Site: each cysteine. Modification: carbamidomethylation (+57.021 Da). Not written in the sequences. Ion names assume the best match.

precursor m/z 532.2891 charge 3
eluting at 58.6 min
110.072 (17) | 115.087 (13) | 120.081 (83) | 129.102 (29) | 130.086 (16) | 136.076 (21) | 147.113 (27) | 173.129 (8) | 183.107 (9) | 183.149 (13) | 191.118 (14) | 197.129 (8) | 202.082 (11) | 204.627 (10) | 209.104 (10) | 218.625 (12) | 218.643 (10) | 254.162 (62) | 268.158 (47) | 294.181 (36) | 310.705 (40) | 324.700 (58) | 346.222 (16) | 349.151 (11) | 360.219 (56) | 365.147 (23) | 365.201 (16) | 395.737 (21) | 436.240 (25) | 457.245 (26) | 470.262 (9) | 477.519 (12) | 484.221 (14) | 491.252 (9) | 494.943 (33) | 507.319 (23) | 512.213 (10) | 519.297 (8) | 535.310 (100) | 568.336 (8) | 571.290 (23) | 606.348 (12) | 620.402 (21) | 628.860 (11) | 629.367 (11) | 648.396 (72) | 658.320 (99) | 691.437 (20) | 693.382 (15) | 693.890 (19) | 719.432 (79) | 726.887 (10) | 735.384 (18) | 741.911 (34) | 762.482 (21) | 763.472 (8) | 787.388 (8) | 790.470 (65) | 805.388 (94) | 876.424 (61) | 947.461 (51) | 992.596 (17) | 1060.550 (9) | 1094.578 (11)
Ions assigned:
110.072 → imm H
120.081 → imm F
129.102 → y1-H2O
130.086 → y1-NH3
136.076 → imm Y
147.113 → y1
183.107 → b3++
202.082 → int SN
209.104 → b2
218.625 → b4++
268.158 → b5++
294.181 → y2
324.700 → b6++
349.151 → int FSN
360.219 → b7++
365.147 → int SNY
365.201 → b3
395.737 → b8++
436.240 → b4
457.245 → y3
507.319 → a5
512.213 → int FSNY
535.310 → b5
571.290 → y4
620.402 → a6
648.396 → b6
658.320 → y5
691.437 → a7
719.432 → b7
790.470 → b8
805.388 → y6
876.424 → y7
947.461 → y8
1060.550 → y9
Rank 1: AHRAVLAAFSNYFK
Reliability: firm, 99%
Lower-ranked matches: -
Monoisotopic mass: 1593.8416 Da
Precursor error: +2.4 ppm
Share of listed intensity explained: 73%
Backbone bonds with an ion: 12 of 13
Observed mass: 1593.845 Da
Residues the ladder does not order: A1-H2

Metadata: Sample source (organism): Homo sapiens. Recorded for this sample: strain: U2OS; treatment: hydroxyurea; time: 24 h; extract: His10-SUMO-2 conjugate purification (denaturing). The digest was prepared with trypsin. Fragment ions were generated by HCD.